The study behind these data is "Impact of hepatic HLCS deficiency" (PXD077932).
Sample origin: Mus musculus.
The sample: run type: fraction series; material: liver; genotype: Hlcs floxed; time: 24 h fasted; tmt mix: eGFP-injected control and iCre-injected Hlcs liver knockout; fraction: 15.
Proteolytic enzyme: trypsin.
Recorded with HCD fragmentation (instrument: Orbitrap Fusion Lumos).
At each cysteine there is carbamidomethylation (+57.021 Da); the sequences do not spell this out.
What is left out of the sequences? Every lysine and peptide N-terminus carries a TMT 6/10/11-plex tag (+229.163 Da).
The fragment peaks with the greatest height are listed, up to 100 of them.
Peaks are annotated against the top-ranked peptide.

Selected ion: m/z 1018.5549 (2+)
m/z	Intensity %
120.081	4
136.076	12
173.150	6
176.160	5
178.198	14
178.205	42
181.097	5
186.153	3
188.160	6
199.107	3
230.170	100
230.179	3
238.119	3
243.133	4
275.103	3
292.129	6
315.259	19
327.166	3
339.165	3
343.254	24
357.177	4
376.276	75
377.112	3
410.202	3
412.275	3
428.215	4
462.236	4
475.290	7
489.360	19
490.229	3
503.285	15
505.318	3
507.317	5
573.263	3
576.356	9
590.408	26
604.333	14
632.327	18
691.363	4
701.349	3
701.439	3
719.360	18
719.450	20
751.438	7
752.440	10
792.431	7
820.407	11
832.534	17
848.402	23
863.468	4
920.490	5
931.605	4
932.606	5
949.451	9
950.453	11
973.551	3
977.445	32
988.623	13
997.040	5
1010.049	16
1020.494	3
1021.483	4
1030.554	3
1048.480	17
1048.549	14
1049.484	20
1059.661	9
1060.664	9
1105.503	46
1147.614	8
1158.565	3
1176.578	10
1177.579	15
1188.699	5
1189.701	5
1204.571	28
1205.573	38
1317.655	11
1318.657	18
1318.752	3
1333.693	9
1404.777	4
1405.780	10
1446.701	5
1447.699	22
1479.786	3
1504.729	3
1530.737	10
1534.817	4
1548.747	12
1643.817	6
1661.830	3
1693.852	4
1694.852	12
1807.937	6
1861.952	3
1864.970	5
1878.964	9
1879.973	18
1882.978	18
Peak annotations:
376.28  y1
489.36  y2
590.41  y3
719.45  y4
832.53  y5
931.61  y6
988.62  y7
1059.66  y8
1188.70  y9
1404.78  y11
1693.85  y13
343.25  b1
503.29  b2
632.33  b3
719.36  b4
848.40  b5
977.45  b6
1048.48  b7
1105.50  b8
1204.57  b9
1317.66  b10
1446.70  b11
701.44  y4-H2O
701.35  b4-H2O
315.26  a1
475.29  a2
604.33  a3
691.36  a4
820.41  a5
949.45  a6
1020.49  a7
1176.58  a9
1010.05  precursor-NH3²⁺
243.13  int IE
357.18  int EAGV
377.11  int CES
230.17  tag ion
932.61  y6 M+1
1049.48  b7 M+1
1060.66  y8 M+1
1189.70  y9 M+1
1205.57  b9 M+1
Best hit: LCESEEAGVIETIK (confidence 99%)
Elemental formula: C82[13C]8H152N18[15N]2O30S | Theoretical neutral mass: 2035.0913 Da | Precursor error: +1.9 ppm | Cleavages seen: 13 of 13 | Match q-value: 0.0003 | From protein: Tetratricopeptide repeat protein 39C (Ttc39c, Q8VE09) | Taxon: Mus musculus | Precursor neutral mass: 2035.095 Da | Order taken from the database: none